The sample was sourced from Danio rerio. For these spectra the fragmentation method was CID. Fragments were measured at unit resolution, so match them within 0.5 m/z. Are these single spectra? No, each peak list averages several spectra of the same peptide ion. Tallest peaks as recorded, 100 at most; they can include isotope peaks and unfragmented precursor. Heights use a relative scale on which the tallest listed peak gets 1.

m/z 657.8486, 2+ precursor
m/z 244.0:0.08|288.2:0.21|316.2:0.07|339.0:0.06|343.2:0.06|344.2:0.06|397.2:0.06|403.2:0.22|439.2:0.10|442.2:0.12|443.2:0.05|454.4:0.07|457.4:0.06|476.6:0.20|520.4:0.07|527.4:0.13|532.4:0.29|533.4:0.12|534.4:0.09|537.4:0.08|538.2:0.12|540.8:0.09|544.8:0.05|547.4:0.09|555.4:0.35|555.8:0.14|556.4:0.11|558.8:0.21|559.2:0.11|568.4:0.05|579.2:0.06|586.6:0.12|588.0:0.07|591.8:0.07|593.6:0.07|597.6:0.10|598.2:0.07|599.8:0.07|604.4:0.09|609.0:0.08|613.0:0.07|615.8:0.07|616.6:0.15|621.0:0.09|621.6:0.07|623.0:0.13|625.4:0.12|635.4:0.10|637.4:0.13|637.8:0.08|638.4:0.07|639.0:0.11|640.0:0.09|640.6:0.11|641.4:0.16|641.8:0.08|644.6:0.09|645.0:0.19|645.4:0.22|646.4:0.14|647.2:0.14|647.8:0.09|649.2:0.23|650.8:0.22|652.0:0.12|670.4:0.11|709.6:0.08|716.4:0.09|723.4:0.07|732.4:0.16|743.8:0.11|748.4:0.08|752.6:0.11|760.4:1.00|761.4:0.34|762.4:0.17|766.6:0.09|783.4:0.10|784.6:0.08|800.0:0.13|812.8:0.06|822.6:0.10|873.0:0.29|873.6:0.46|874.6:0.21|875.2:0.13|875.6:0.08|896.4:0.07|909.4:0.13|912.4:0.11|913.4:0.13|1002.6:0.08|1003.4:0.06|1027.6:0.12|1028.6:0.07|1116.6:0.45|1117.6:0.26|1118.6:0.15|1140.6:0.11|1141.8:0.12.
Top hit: VVNEIDIEDLR, 99%
Molecular formula: C56H95N15O21; Matched intensity: 40%; From protein: CDGSH iron-sulfur domain-containing protein 2 (cisd2, Q7T326); Protein positions: 82-92; Residues whose order the peaks leave open: none
Fragment annotation: y(2) (288.2) | y(3) (403.2) | b(4) (442.2) | y(4) (532.4) | y(4) isotope (533.4) | b(5)-H2O (537.4) | b(5) (555.4) | y(5) (645.4) | precursor-H2O^2 (649.2) | b(6) (670.4) | y(6) (760.4) | y(6) isotope (761.4) | b(7) (783.4) | y(7) (873.6) | y(7) isotope (874.6) | b(8) (912.4) | y(8) (1002.6) | y(8) isotope (1003.4) | b(9) (1027.6) | b(9) isotope (1028.6) | y(9) (1116.6) | y(9) isotope (1117.6) | b(10) (1140.6)